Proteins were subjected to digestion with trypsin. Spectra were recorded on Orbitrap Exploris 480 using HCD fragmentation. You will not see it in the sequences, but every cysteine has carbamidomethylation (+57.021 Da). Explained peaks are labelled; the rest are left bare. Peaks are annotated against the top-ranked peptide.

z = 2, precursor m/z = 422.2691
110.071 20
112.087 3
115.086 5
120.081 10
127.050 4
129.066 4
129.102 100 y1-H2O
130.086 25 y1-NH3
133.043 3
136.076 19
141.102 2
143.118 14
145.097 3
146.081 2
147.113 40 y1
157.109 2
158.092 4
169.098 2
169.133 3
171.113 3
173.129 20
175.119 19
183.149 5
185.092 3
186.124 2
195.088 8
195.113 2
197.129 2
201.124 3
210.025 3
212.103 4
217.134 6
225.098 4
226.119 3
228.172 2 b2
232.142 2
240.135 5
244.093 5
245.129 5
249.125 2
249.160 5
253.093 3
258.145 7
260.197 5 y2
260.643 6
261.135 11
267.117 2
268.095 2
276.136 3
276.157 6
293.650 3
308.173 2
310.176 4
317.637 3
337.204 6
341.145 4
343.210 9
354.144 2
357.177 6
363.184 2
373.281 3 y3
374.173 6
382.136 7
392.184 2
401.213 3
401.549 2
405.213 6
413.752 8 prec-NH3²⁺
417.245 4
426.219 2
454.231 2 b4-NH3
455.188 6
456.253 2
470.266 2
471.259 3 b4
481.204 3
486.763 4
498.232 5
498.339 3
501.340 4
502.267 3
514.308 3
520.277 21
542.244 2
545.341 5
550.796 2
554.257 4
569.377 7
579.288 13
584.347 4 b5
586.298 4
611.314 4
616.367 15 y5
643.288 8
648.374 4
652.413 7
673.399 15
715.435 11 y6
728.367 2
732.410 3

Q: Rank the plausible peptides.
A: KVQDIIK (95%)